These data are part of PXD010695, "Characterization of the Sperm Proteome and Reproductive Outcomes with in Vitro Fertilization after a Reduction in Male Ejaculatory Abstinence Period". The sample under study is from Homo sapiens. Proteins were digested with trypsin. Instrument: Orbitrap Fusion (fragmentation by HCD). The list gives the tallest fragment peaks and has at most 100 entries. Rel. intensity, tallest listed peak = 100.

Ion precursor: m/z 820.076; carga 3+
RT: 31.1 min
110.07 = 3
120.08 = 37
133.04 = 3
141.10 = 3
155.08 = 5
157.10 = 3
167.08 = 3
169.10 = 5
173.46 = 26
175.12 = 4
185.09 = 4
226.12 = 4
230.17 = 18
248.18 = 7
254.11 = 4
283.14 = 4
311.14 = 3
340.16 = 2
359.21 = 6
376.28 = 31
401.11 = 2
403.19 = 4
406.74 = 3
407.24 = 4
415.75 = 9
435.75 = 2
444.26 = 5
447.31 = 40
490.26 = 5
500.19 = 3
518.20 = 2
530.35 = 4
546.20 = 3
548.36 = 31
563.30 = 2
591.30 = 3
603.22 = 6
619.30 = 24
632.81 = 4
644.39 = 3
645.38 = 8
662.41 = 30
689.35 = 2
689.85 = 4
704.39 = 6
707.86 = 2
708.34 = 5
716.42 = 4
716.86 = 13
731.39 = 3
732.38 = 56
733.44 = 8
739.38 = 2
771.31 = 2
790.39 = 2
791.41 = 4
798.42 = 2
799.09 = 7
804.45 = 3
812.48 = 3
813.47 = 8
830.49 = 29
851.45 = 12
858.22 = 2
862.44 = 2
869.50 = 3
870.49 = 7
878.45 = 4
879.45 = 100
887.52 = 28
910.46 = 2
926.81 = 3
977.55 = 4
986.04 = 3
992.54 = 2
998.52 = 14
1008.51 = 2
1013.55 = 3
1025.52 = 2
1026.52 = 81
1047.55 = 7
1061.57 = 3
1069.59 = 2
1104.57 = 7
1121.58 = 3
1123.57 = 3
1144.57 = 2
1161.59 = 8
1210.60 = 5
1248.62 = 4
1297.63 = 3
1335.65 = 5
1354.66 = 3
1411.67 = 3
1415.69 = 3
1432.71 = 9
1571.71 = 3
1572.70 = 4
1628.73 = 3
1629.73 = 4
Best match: [TMT6plex]-EMELFFPSSGGC[Carbamidomethyl]GPANTAK[TMT6plex]
Reliability: 99%
PTMs: a TMT 6/10/11-plex tag on the N-terminus, carbamidomethylation on C12 and a TMT 6/10/11-plex tag on K19
Elemental formula: C102[13C]8H170N24[15N]2O33S2
Monoisotopic mass: 2457.2074 Da
Bonds covered: 18 of 18
Precursor neutral mass: 2457.206 Da
Assignments:
879.45	b5
1026.52	b6
732.38	b4
447.31	y2
120.08	immonium F
376.28	y1
548.36	y3
662.41	y4
830.49	y6
887.52	y7
619.30	b3
230.17	intact tag
998.52	a6
716.86	y13 2+
851.45	a5
1432.71	y13
415.75	y6 2+
813.47	y6-NH3
733.44	y5
1161.59	y10
645.38	y4-NH3
1104.57	y9
1047.55	y8
870.49	y7-NH3
704.39	a4
359.21	b1
490.26	b2
1210.60	b8
169.10	int(PA)
1335.65	y12
444.26	y7 2+
708.34	y13-NH3 2+
155.08	int(GP)
283.14	int(PAN)
407.24	y6-NH3 2+
1572.70	b12 iso1
226.12	int(GPA)
530.35	y3-H2O
716.42	y5-NH3
1629.73	b13 iso1
185.09	int(PS)
1248.62	y11
644.39	y4-H2O
1628.73	b13
133.04	immonium C(cam)
1571.71	b12
167.08	int(PS-H2O)
591.30	a3
1411.67	b11
406.74	y6-H2O 2+
869.50	y7-H2O
546.20	int(PSSGGC[Carbamidomethyl])
1415.69	y13-NH3
812.48	y6-H2O
1123.57	b7
141.10	int(PA-CO)
1297.63	b9
1354.66	b10
157.10	int(PS-CO)
1144.57	y10-NH3
1008.51	b6-H2O
340.16	int(GPAN)
790.39	y14 2+
707.86	y13-H2O 2+
435.75	y7-NH3 2+